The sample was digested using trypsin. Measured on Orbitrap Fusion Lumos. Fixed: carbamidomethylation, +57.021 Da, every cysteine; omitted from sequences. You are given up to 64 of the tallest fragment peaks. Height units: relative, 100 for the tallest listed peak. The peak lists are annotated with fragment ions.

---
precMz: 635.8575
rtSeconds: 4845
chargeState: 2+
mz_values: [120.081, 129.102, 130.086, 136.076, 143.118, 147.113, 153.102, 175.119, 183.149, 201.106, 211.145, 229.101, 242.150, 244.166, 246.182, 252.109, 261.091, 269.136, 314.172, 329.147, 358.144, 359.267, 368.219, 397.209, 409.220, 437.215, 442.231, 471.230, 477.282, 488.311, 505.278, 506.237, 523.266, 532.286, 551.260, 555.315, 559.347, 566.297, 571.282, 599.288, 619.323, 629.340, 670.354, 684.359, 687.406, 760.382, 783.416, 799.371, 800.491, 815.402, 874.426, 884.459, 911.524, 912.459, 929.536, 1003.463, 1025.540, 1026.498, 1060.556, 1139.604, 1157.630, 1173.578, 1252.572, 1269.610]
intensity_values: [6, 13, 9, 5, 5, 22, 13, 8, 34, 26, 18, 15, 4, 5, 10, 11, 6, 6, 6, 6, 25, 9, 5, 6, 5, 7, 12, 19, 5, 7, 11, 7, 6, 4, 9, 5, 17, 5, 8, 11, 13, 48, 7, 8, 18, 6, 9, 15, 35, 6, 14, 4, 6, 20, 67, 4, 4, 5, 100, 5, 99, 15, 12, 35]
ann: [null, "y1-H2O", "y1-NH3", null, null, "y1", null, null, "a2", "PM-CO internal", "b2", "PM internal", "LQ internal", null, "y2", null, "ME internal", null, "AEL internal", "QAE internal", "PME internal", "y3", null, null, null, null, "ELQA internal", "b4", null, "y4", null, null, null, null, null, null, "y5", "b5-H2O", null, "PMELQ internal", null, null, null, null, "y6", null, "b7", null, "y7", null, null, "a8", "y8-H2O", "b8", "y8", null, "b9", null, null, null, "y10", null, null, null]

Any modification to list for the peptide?
Negative.

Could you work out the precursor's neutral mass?
1269.700 Da, where the mass equals 2 times (m/z − 1.00728).

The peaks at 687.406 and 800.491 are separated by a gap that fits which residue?
Taking the difference yields 113.085, in agreement with leucine or isoleucine (L/I), residue mass 113.084.

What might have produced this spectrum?
LPMELQAELVK
Match probability: 99%

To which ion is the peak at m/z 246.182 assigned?
At m/z 246.182 the ion is y2, which denotes the last 2 residues (VK), charge 1+.

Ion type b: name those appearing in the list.
b2, b4, b7, b8 and b9.